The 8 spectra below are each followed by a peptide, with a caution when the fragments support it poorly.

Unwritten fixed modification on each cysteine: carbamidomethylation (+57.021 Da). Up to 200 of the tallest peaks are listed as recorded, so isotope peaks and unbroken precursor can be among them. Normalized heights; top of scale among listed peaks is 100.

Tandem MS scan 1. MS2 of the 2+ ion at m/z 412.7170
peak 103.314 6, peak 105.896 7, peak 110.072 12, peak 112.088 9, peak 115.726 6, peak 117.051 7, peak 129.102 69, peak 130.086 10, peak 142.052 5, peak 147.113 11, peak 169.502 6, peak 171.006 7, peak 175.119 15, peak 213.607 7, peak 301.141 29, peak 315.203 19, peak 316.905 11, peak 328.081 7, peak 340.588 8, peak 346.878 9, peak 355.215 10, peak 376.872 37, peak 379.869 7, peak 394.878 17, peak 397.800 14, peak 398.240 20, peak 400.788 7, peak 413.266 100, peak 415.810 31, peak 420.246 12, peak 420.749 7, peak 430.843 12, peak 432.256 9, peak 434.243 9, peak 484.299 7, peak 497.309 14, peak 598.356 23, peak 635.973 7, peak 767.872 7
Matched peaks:
129.10 y1-H2O
598.36 y6-H3PO4
398.24 y4-H3PO4
315.20 y3
497.31 y5-H3PO4
147.11 y1
130.09 y1-NH3
Plausible peptides:
1. KTVT[Phospho]PAK (confidence 0.95)

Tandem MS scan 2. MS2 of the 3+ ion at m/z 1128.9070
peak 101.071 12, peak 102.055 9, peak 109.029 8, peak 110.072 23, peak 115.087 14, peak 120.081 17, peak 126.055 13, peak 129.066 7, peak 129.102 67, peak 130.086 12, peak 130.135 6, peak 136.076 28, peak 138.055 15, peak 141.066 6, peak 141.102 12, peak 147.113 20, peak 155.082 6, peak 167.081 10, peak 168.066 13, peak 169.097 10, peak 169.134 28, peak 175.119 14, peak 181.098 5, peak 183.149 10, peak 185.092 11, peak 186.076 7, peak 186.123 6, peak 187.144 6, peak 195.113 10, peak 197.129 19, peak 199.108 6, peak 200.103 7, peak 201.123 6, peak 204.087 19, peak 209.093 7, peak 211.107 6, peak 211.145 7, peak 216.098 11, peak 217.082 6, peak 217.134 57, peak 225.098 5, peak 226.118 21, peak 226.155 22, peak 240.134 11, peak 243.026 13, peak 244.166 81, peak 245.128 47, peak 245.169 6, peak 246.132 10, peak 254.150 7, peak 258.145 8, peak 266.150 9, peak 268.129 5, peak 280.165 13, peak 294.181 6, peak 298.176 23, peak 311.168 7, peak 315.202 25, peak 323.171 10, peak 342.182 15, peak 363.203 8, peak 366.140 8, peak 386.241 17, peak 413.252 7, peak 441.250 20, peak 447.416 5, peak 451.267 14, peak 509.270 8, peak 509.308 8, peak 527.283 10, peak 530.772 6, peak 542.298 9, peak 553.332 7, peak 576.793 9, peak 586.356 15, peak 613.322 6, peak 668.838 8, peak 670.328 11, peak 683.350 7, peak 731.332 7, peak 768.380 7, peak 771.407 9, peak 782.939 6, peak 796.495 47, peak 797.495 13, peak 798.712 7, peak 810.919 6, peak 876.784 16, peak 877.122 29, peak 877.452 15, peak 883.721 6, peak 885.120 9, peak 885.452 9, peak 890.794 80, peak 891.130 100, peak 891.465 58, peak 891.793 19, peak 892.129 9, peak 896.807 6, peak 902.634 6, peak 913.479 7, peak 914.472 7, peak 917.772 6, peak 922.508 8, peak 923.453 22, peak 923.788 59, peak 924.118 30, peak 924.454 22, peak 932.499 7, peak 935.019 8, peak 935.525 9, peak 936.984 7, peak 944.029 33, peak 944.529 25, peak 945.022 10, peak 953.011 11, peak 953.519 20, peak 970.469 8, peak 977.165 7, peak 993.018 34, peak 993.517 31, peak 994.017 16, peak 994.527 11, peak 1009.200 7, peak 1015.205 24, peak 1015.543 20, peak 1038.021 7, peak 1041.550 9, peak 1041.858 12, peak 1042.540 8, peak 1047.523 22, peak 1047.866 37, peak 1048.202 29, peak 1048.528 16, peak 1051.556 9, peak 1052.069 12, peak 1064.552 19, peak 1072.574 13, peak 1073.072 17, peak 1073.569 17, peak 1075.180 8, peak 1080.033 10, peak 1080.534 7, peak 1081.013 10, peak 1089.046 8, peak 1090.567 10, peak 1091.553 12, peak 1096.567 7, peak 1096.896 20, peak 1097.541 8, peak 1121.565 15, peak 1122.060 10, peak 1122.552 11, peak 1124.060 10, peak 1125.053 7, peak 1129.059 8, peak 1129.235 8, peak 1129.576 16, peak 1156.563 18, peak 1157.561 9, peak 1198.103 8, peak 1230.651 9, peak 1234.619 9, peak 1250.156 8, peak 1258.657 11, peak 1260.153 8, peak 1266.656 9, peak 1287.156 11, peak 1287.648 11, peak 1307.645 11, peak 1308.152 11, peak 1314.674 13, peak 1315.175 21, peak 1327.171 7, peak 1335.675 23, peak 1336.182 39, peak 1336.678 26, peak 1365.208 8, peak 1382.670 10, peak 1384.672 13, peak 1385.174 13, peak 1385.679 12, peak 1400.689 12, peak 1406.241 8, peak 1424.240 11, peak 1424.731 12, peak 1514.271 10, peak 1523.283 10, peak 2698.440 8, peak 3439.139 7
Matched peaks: -
Plausible peptides: no reliable match

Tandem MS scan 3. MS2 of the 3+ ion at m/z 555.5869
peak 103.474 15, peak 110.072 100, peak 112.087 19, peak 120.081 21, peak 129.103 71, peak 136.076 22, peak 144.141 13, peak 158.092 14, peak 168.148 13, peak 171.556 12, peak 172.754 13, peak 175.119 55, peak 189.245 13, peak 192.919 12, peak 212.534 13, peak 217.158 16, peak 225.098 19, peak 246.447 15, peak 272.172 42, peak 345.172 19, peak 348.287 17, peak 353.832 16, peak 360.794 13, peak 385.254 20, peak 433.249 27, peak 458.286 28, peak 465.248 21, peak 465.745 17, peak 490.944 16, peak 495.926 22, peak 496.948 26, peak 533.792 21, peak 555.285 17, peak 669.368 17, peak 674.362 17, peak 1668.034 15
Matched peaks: -
Plausible peptides: unknown

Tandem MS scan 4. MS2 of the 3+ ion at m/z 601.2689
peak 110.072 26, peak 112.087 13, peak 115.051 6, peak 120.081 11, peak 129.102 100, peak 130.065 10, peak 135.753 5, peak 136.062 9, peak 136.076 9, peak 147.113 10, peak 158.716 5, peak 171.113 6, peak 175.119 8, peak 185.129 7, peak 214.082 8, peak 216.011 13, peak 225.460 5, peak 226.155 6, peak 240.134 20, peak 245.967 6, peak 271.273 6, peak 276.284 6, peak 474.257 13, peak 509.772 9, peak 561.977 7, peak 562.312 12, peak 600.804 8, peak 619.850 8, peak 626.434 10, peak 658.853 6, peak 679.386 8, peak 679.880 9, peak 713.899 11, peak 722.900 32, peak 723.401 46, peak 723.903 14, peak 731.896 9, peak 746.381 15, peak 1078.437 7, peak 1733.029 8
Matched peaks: -
Plausible peptides: unidentified

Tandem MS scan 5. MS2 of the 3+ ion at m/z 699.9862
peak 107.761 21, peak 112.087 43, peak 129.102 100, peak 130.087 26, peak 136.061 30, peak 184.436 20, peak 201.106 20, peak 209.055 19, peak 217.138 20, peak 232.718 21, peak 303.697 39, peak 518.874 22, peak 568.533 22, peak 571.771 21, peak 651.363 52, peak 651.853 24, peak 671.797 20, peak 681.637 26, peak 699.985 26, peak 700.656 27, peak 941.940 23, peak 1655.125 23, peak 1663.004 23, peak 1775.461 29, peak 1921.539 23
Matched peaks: -
Plausible peptides: unidentified

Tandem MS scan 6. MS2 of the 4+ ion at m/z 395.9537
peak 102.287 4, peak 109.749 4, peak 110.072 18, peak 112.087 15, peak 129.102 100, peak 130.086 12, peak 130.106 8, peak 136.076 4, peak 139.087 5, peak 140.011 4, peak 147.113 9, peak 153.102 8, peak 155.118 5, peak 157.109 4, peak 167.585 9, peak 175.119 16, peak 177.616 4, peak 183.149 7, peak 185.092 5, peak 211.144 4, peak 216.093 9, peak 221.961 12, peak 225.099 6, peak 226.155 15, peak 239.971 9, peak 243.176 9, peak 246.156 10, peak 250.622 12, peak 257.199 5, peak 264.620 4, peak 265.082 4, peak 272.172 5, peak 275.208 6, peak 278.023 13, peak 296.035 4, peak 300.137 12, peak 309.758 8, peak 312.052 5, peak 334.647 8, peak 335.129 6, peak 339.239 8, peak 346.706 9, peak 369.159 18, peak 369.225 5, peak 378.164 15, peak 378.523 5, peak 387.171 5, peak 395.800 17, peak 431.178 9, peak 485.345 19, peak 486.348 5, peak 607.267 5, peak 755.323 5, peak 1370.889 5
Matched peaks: -
Plausible peptides: no peptide assigned

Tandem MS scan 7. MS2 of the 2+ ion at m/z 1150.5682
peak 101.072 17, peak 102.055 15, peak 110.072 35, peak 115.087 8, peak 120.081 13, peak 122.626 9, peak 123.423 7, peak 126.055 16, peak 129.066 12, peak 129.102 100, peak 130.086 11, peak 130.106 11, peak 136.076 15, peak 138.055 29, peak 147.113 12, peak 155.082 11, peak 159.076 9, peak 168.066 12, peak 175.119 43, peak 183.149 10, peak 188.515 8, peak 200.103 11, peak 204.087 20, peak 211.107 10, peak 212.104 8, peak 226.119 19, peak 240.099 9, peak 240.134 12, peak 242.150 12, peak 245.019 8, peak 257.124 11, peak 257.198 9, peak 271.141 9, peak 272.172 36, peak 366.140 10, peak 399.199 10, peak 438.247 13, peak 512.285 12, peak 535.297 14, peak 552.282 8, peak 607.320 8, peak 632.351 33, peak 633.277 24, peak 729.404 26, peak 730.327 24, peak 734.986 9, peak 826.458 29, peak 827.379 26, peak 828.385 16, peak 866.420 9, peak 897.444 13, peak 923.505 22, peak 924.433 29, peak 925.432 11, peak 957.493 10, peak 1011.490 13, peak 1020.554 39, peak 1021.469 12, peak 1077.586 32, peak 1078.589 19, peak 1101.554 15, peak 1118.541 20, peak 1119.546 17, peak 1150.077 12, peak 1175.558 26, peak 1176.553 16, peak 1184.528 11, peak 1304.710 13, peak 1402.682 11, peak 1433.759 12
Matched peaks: -
Plausible peptides: unassigned

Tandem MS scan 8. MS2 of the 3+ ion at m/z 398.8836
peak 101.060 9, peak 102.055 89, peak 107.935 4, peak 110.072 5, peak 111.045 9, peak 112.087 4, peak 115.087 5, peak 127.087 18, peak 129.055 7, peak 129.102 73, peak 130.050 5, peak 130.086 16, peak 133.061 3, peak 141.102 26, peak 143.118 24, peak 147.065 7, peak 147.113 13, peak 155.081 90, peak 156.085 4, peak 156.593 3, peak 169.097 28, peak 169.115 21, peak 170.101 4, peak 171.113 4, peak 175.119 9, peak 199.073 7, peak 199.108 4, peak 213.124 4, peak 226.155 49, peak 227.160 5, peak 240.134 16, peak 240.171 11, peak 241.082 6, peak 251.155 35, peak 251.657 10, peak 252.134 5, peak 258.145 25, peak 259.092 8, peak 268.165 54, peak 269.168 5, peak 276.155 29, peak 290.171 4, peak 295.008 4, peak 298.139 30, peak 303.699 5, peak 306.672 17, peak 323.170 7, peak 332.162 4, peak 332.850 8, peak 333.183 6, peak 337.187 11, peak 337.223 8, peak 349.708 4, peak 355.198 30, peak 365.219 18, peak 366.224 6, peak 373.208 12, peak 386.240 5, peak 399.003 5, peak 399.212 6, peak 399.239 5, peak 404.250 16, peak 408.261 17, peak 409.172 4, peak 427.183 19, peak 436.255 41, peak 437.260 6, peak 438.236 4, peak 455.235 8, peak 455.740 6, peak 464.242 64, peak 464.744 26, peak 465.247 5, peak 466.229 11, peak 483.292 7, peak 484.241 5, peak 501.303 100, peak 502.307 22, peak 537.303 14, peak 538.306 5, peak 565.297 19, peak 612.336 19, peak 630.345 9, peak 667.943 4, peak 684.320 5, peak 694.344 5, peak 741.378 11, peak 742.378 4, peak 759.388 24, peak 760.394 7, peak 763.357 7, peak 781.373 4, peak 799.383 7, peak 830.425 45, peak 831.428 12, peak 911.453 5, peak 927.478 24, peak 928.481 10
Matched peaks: -
Plausible peptides: none found

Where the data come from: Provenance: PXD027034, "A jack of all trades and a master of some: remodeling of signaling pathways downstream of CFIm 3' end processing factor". The sample was prepared from Homo sapiens. Instrument for these spectra: Q Exactive HF.